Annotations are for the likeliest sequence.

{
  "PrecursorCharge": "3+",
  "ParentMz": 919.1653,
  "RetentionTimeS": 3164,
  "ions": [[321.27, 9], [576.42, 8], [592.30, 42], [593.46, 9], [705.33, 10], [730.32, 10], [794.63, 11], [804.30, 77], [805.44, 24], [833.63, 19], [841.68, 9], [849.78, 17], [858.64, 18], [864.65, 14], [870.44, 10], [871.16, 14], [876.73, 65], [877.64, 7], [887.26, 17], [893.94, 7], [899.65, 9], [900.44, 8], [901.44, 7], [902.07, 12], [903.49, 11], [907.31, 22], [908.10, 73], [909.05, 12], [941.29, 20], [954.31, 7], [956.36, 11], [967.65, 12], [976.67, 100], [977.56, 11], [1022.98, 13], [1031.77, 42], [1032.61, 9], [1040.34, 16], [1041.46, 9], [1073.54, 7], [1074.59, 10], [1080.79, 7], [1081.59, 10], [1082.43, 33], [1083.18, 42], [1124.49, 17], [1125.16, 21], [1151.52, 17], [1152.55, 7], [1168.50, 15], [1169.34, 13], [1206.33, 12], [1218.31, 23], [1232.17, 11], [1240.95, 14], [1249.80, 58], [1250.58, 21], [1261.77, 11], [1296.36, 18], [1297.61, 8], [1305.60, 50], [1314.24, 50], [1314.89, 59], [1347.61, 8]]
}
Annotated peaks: 976.67 (b16++), 804.30 (y8), 908.10 (b15++), 876.73 (y23+++), 1249.80 (y22++), 1305.60 (b23++), 1314.24 (y23++), 1031.77 (y18++), 592.30 (y6), 1082.43 (b18++), 805.44 (y8 isotope), 1218.31 (b21++), 941.29 (y9), 833.63 (y22+++), 858.64 (b14++), 1151.52 (y11-NH3), 1040.34 (y10), 1168.50 (y11), 1169.34 (y11 isotope), 967.65 (b16-H2O++), 1206.33 (y21++), 794.63 (b13++), 1261.77 (b22++), 956.36 (b8), 1081.59 (y19++), 705.33 (y13++), 730.32 (b12++), 593.46 (y6 isotope), 1041.46 (y10 isotope), 321.27 (y3), 841.68 (b22+++), 1073.54 (b18-H2O++)
Call: KESYSVYVYKVLKQVHPDTGISSK - firm, 99%
Mods: none | Chemical formula: C126H199N31O38 | Precursor mass error: +5.4 ppm | Bonds covered: 16 of 23 | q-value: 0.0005 | Measured neutral mass: 2754.474 Da

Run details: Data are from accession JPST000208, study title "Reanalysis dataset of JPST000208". In terms of species, the sample is from Homo sapiens. Sample details: material: cultured cells; health: colorectal cancer; mixed cell lines: SW480 (non-metastatic) and SW620 (metastatic). The digesting enzyme was trypsin. Instrument used: LTQ Orbitrap Velos. Expect fragment mass errors of up to 0.5 m/z.